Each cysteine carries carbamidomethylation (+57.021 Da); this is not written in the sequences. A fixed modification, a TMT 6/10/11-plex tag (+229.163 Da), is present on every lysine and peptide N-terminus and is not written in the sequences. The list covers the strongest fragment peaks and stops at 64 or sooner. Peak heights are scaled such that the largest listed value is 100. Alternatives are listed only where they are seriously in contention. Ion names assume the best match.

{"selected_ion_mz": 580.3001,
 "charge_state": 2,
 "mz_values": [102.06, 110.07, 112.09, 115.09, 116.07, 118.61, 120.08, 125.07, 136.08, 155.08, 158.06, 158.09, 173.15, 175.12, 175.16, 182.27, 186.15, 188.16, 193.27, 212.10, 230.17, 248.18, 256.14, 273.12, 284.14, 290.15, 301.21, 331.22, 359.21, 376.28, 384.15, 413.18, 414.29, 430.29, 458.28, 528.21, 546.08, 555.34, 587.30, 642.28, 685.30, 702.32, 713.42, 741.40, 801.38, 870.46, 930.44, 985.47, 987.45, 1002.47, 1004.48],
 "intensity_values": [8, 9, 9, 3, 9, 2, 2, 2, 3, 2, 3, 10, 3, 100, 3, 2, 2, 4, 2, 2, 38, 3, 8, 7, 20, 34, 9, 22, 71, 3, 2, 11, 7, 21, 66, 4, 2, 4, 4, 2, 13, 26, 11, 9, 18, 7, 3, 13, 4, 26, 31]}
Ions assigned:
ion	m/z
imm(E)	102.06
imm(R-NH3)	112.09
y1-NH3	158.09
y1	175.12
intact tag	230.17
PW-CO internal	256.14
y2-NH3	273.12
PW internal	284.14
y2	290.15
a1	331.22
b1	359.21
PWE internal	413.18
a2	430.29
b2	458.28
PWED internal	528.21
b3	555.34
y5-NH3	685.30
y5	702.32
a4	713.42
b4	741.40
y6	801.38
b5	870.46
b6	985.47
Sequence: EVPWEDR
ID confidence: 0.98
Modifications: only the fixed ones; Elemental formula: C49[13C]4H79N12[15N]O16; Precursor error: -1.4 ppm; Bonds covered: 6 of 6; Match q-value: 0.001

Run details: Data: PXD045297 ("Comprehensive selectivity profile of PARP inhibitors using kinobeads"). Source species: Homo sapiens. Recorded for this sample: material: lysate mix of HEK293, K-562, HepG2 cells and placenta; method: kinobeads pull-down, TMT labelled. Proteins were subjected to digestion with trypsin.